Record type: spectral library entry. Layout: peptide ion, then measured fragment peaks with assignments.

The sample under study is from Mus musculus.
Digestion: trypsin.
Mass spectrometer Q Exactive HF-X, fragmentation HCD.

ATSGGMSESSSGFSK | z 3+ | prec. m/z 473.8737
'120.08' '1000' "Imm-F"
'129.10' '469' "y(1)-H2O"
'645.32' '427'
'175.12' '327'
'683.30' '310'
'847.45' '286'
'102.06' '275' "Imm-E"
'285.09' '273'
'202.08' '256' "int. SGG"
'147.11' '254' "y(1)"
'159.09' '243'
'699.33' '240' "y(7)"
'235.11' '198'
'798.33' '177'
'234.15' '176' "y(2)"
'525.27' '169' "y(5)"
'760.43' '167'
'612.30' '163' "y(6)"
'323.16' '151'
'438.24' '123' "y(4)"
'359.20' '118'
'467.23' '116'
'204.05' '103'
'263.10' '103'
'557.30' '91'
'548.27' '85'
'733.37' '83'
'302.11' '76'
'315.16' '72'
'915.40' '60' "y(9)"
'374.24' '53'
'828.37' '50' "y(8)"
'565.27' '49'
'596.27' '47'
'599.36' '39'
'810.36' '38' "y(8)-H2O"
'897.40' '35' "y(9)-H2O"
'800.34' '32'
'98.06' '11'
Confidence: 0.99

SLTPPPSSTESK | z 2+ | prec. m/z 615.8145
'465.23' '1000' "y(9)++"
'201.12' '577' "b(2)"
'929.46' '545' "y(9)"
'832.40' '543' "y(8)"
'416.71' '474' "y(8)++"
'173.13' '432' "a(2)"
'129.10' '318' "y(1)-H2O"
'735.35' '265' "y(7)"
'302.17' '188' "b(3)"
'234.15' '182' "y(2)"
'171.11' '174' "int. TP-CO"
'175.12' '172'
'199.11' '139' "int. TP"
'86.10' '134' "Imm-L/I"
'147.11' '120' "y(1)"
'251.10' '117'
'598.37' '88'
'506.75' '85' "y(10)-H2O++"
'368.18' '79' "y(7)++"
'377.20' '76'
'214.56' '75'
'515.76' '73' "y(10)++"
'1030.50' '72' "y(10)"
'606.80' '64'
'256.16' '62'
'507.24' '48' "y(10)-NH3++"
'297.16' '47'
'599.27' '36' "int. PPSSTE"
'801.36' '32'
'807.38' '32'
'98.06' '31'
'763.87' '30'
'850.89' '30'
'803.37' '29'
'87.06' '28'
'728.35' '26'
'428.23' '26'
'368.69' '26'
'732.33' '25'
'88.04' '23'
'760.40' '22'
'911.45' '21' "y(9)-H2O"
'973.39' '19'
'970.47' '16'
Confidence: 0.99